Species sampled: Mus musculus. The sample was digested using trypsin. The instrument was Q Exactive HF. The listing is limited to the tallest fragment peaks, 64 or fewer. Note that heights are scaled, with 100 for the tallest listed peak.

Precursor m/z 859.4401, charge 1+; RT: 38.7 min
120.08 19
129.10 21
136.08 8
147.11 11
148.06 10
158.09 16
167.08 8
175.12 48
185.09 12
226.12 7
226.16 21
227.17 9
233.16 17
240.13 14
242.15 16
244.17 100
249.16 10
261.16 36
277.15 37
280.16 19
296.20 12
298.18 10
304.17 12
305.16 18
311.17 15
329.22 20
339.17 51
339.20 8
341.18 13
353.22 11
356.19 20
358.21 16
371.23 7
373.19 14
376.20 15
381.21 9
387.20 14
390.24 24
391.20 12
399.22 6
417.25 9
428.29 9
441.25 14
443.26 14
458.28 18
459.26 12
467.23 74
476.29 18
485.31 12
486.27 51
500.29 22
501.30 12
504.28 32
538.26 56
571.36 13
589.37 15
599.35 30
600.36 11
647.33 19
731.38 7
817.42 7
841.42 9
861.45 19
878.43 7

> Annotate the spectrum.
467.23 = b4 | 538.26 = b5 | 339.17 = b3 | 175.12 = y1 | 356.19 = internal NLQ | 120.08 = F immonium | 311.17 = a3 | 841.42 = precursor-H2O | 731.38 = y6-NH3

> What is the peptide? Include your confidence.
[Gln->pyro-Glu]-QNLQAFR (high)

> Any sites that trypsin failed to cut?
No missed sites.

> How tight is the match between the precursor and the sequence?
Calculation gives m/z 859.4421, hence an error of -2.3 ppm.

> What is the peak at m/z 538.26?
The annotation at m/z 538.26 is b5, which stands for the first 5 residues (QNLQA), charge 1+.